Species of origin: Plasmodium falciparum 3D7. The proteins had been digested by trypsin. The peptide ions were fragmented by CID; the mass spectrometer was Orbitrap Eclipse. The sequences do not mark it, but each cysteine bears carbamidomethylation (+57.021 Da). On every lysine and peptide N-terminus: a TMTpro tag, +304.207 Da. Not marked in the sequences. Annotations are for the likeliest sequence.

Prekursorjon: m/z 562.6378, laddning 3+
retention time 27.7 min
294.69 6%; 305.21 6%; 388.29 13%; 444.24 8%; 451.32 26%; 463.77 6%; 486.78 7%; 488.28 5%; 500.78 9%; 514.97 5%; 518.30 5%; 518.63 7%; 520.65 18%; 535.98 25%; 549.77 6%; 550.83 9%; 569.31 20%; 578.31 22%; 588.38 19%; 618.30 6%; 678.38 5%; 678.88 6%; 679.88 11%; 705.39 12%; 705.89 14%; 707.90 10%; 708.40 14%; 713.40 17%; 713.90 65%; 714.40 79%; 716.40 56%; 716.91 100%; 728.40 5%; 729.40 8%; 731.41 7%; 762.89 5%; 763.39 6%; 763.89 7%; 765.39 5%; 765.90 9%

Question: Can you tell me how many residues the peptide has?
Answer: A total of 8 residues.

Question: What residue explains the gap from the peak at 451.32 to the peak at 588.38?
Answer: It works out to 137.06, which fits histidine (H) (residue mass 137.06).

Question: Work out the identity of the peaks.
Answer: 294.69: y2^2+ | 305.21: whole tag | 444.24: b5-H3PO4^2+ | 451.32: y1 | 463.77: y5-H2O^2+ | 488.28: b2-H3PO4 | 500.78: b6-H3PO4^2+ | 549.77: b6^2+ | 550.83: y6^2+ | 569.31: b7-H3PO4^2+ | 588.38: y2 | 618.30: b7^2+

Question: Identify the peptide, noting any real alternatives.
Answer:
  NS[Phospho]RENIHK 0.99

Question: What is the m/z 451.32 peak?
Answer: The ion at m/z 451.32 is y1, corresponding to the last residue (K), charge 1+.

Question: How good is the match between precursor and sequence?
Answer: The theoretical m/z is 562.6375, which gives an error of +0.5 ppm.

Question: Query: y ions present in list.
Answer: y1, y2 and y6.

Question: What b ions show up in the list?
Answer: b6 and b7.